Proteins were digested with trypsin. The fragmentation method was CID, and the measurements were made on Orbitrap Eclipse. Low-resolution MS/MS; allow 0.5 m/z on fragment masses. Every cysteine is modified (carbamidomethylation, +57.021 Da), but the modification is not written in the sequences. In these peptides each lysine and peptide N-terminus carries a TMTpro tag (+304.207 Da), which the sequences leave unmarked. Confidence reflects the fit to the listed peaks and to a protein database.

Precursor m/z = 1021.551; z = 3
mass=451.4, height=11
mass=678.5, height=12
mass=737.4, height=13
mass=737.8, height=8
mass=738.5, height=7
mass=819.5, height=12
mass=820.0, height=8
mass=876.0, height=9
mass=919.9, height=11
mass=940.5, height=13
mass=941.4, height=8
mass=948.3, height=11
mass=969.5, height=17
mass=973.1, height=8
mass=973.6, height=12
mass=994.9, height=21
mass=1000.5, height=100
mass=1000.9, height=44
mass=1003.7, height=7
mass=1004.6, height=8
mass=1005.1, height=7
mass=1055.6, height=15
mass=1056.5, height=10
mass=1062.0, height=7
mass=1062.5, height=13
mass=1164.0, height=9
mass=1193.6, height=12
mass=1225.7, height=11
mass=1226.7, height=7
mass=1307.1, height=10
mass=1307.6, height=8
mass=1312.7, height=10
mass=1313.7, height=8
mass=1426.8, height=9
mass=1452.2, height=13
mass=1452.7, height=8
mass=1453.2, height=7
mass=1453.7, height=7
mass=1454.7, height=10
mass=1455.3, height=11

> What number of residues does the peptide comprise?
It has 19 residues.

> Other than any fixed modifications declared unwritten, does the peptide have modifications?
Yes. Modification list: oxidation on M3.

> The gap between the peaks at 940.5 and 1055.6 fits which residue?
Gap of 115.1 observed, consistent with residue mass 115.0 for aspartate (D).

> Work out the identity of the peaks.
451.4: y1, 678.5: y3, 737.4: b1, 819.5: b9 2+, 876.0: b10 2+, 919.9: b11 2+, 940.5: y5, 941.4: y5 iso1, 948.3: b12 2+, 1004.6: b13 2+, 1055.6: y6, 1056.5: y6 iso1, 1062.5: b14 2+, 1164.0: y18 2+, 1225.7: y8, 1226.7: y8 iso1, 1307.1: b18 2+, 1312.7: y9, 1313.7: y9 iso1

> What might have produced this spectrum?
KPM(+15.99)PNWGSDLSGIDFDNIK
ID confidence: 98%